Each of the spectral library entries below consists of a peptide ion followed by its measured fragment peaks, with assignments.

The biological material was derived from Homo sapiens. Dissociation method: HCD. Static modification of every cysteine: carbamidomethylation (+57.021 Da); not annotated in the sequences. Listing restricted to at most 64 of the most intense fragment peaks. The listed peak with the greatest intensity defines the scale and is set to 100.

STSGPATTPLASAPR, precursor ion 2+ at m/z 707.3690
<peaks>
- 141.102 | 2.2 [PA-CO internal]
- 155.081 | 2.4 [GP internal]
- 156.077 | 2.4
- 161.092 | 4.8 [a_2]
- 169.097 | 5.5 [PA internal]
- 171.076 | 5.9 [b_2-H2O]
- 175.119 | 6.2 [y_1]
- 189.086 | 5.6 [b_2]
- 212.103 | 2.0
- 226.118 | 6.0 [GPA internal]
- 242.113 | 5.4 [SGP internal]
- 252.133 | 4.8 [PAT-H2O internal]
- 258.108 | 6.3 [b_3-H2O]
- 270.145 | 4.5 [PAT internal]
- 272.171 | 8.8 [y_2]
- 285.156 | 4.7
- 295.139 | 2.6
- 297.119 | 2.5
- 313.150 | 4.9 [SGPA internal]
- 315.129 | 10.1 [b_4-H2O]
- 327.164 | 2.8 [GPAT internal]
- 343.207 | 6.7 [y_3]
- 353.183 | 2.8
- 396.186 | 6.7
- 410.203 | 5.1
- 414.198 | 4.4
- 414.703 | 5.7
- 430.238 | 9.2 [y_4]
- 461.212 | 2.9
- 465.209 | 5.4
- 479.222 | 2.6
- 483.220 | 2.1 [b_6-H2O]
- 497.234 | 7.8
- 501.277 | 6.5 [y_5]
- 532.296 | 15.6 [y_11-H2O 2+]
- 541.302 | 23.9 [y_11 2+]
- 560.807 | 5.9 [y_12-H2O 2+]
- 562.332 | 2.4
- 566.257 | 2.2
- 569.813 | 7.2 [y_12 2+]
- 570.316 | 7.8 [y_12 2+ iso1]
- 584.267 | 2.1 [b_7-H2O]
- 595.316 | 5.4
- 604.324 | 7.6 [y_13-H2O 2+]
- 633.334 | 5.2
- 649.297 | 2.7
- 667.302 | 7.7
- 685.310 | 2.0 [b_8-H2O]
- 689.860 | 5.7
- 690.308 | 4.5
- 697.434 | 11.7
- 711.412 | 100.0 [y_7]
- 731.341 | 2.2
- 768.430 | 2.9
- 812.461 | 50.0 [y_8]
- 828.396 | 16.5
- 913.506 | 46.3 [y_9]
- 946.486 | 2.7
- 984.549 | 15.6 [y_10]
- 1039.496 | 13.1
- 1081.598 | 26.7 [y_11]
- 1138.625 | 13.5 [y_12]
- 1225.641 | 12.8 [y_13]
- 1227.632 | 2.4
</peaks>
Match confidence: 0.99

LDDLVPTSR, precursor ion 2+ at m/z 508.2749
<peaks>
- 110.072 | 3.0
- 129.103 | 1.2
- 136.076 | 2.7
- 157.134 | 4.5
- 158.093 | 2.7 [y_1-NH3]
- 173.130 | 2.8
- 175.120 | 10.5 [y_1]
- 183.114 | 12.7
- 185.129 | 2.6
- 185.166 | 3.3 [LV-CO internal]
- 197.129 | 1.0 [VP internal]
- 199.108 | 1.5 [PT internal]
- 201.124 | 15.9 [a_2]
- 213.160 | 4.3 [LV internal]
- 229.119 | 18.5 [b_2]
- 253.228 | 1.1
- 276.168 | 2.4
- 281.223 | 1.2
- 286.141 | 2.6 [PTS internal]
- 316.152 | 1.2 [a_3]
- 326.136 | 2.5 [b_3-H2O]
- 328.191 | 2.5 [y_6-NH3 2+]
- 344.146 | 46.2 [b_3]
- 363.200 | 1.1 [y_3]
- 373.211 | 4.9
- 398.196 | 4.1
- 411.225 | 6.6
- 416.226 | 2.5
- 425.207 | 1.0
- 429.236 | 10.8 [a_4]
- 442.241 | 7.5 [y_4-H2O]
- 443.221 | 13.0 [y_4-NH3]
- 457.230 | 3.4 [b_4]
- 460.253 | 100.0 [y_4]
- 485.252 | 1.5
- 511.276 | 1.1
- 528.312 | 2.4
- 559.321 | 24.4 [y_5]
- 574.335 | 1.2
- 599.339 | 3.1
- 632.340 | 1.1
- 672.405 | 12.3 [y_6]
- 736.402 | 1.4
- 787.435 | 17.5 [y_7]
- 902.457 | 6.9 [y_8]
</peaks>
Match confidence: 0.99

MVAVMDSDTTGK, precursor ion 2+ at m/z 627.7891
<peaks>
- 87.056 | 2.2
- 87.100 | 4.6
- 89.098 | 5.7
- 101.071 | 9.3
- 102.055 | 5.1
- 104.053 | 23.8 [Imm-M]
- 110.071 | 10.5
- 120.081 | 2.4
- 129.102 | 3.0 [y_1-H2O]
- 135.122 | 11.9
- 136.076 | 7.3
- 141.066 | 2.6
- 143.117 | 14.8 [VA-CO internal]
- 153.132 | 9.9
- 158.100 | 21.8
- 171.112 | 11.7 [VA internal]
- 173.128 | 7.7
- 175.119 | 2.5
- 181.139 | 2.8
- 197.129 | 7.4
- 200.138 | 5.5
- 203.121 | 100.0 [a_2]
- 204.134 | 2.5 [y_2]
- 212.102 | 2.5
- 215.139 | 20.7
- 225.123 | 3.1
- 228.134 | 3.1
- 230.113 | 6.6
- 231.116 | 46.0 [b_2]
- 231.138 | 2.8
- 240.165 | 10.8
- 243.133 | 5.3
- 246.155 | 20.1
- 302.153 | 36.6 [b_3]
- 305.183 | 10.6 [y_3]
- 325.186 | 2.4
- 326.171 | 2.6
- 329.180 | 3.1
- 353.248 | 7.2
- 361.182 | 2.9
- 373.226 | 6.6
- 406.227 | 9.8 [y_4]
- 452.313 | 2.5
- 508.249 | 6.2
- 563.834 | 11.2
- 605.372 | 5.0
- 608.289 | 10.4 [y_6]
- 655.285 | 7.6
- 719.342 | 6.4
- 723.312 | 17.8 [y_7]
- 766.315 | 2.5
- 783.341 | 13.2
- 830.382 | 2.2
- 836.337 | 2.5 [y_8-H2O]
- 847.396 | 6.1
- 854.355 | 45.1 [y_8]
- 911.400 | 2.8
- 925.511 | 6.6
- 948.449 | 6.8
- 953.423 | 18.3 [y_9]
- 1012.445 | 6.6
- 1024.456 | 55.6 [y_10]
- 1026.544 | 8.3
- 1123.516 | 6.3 [y_11]
</peaks>
Match confidence: 0.99

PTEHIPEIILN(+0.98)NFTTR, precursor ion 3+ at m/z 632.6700
<peaks>
- 120.081 | 8.8 [Imm-F]
- 123.392 | 1.3
- 130.087 | 1.8
- 136.076 | 8.8
- 143.120 | 1.5
- 169.134 | 4.9
- 173.151 | 1.4
- 175.120 | 8.6 [y_1]
- 186.124 | 2.5
- 199.182 | 9.1 [II-CO internal]
- 207.027 | 2.1
- 215.394 | 1.8
- 217.138 | 8.2
- 219.134 | 1.7
- 227.102 | 4.9 [PE internal]
- 227.177 | 8.1 [II internal]
- 235.108 | 1.9
- 244.131 | 2.4
- 245.132 | 4.8
- 250.004 | 2.0
- 251.151 | 2.7 [HI internal]
- 257.063 | 2.5
- 276.167 | 3.4 [y_2]
- 313.097 | 4.3
- 320.059 | 2.0
- 340.188 | 5.0 [IPE internal]
- 377.217 | 3.5 [y_3]
- 411.184 | 2.0
- 432.174 | 2.5
- 447.263 | 2.3
- 459.244 | 4.6 [b_8 2+]
- 460.171 | 2.1
- 465.209 | 11.6 [b_4]
- 515.786 | 4.0 [b_9 2+]
- 524.285 | 13.8 [y_4]
- 550.304 | 3.7 [a_5]
- 578.297 | 39.0 [b_5]
- 587.288 | 2.8
- 623.232 | 2.8
- 638.327 | 23.0 [y_5]
- 691.380 | 3.0
- 736.341 | 4.8
- 753.356 | 100.0 [y_6]
- 770.455 | 8.9
- 772.462 | 9.3
- 803.432 | 3.5
- 804.394 | 23.0 [b_7]
- 805.386 | 14.4
- 811.383 | 3.2
- 818.397 | 4.2
- 848.429 | 9.2 [y_7-H2O]
- 866.440 | 63.4 [y_7]
- 917.475 | 52.2 [b_8]
- 979.524 | 9.6 [y_8]
- 1018.531 | 8.6
- 1030.560 | 32.0 [b_9]
- 1037.481 | 2.9
</peaks>
Match confidence: 0.95